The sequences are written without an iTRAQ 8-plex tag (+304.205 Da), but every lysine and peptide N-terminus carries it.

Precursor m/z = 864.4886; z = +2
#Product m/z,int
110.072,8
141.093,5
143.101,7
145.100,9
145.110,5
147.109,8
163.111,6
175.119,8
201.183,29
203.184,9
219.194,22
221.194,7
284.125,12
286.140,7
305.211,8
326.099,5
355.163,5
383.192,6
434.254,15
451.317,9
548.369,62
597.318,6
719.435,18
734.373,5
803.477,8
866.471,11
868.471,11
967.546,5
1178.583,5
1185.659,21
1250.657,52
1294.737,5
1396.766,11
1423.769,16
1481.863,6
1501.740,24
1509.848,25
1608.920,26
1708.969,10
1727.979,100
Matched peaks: y8 1294.737, b1 434.254, b2 597.318, b3 734.373, b6 1396.766, b7 1509.848, b8 1608.920, a7 1481.863, parent 1727.979, immonium H 110.072, cleaved tag 305.211
Top candidate: EYHTEKLVT
Match probability: 99%
Molecular formula: C64[13C]14H126N18[15N]2O23 | Theoretical neutral mass: 1726.9715 Da | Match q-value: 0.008 | Protein match: Fibrinogen alpha chain (FGA, P02671) | Location: 427-435 | Observed mass: 1726.963 Da

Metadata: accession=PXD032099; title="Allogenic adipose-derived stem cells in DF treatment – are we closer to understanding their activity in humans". The biological source of the sample is Homo sapiens. Sample details: material: wound scraping; clinical group: neuropathic diabetic foot ulcer. Enzyme: trypsin. The measurements were made on Q Exactive. Peaks come from MaxQuant's processed lists, in which most multiply charged fragments are given as 1+.